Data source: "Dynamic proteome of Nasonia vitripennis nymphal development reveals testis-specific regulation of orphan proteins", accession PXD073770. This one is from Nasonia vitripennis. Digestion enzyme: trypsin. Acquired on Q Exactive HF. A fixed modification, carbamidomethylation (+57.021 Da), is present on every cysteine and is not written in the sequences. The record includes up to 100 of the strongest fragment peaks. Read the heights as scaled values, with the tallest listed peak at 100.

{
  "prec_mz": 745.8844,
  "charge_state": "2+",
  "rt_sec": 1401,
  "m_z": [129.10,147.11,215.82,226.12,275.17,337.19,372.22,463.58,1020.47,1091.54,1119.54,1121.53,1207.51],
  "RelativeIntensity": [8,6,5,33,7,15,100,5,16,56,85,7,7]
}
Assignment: LTRDEANYGVPQK
How sure: good, 90%
PTMs: none
Formula: C64H103N19O22
Calculated monoisotopic mass: 1489.7525 Da
Precursor error: +1.2 ppm
Cleavages seen: 4 of 12
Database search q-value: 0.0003
Protein: Small ribosomal subunit protein RACK1 (100117752, A0A7M7QRJ8)
Taxon: Nasonia vitripennis
Interpreted peaks: 129.10 (y1-H2O), 147.11 (y1), 226.12 (int. PQ), 275.17 (y2), 372.22 (y3), 1020.47 (b9), 1091.54 (a10), 1119.54 (b10)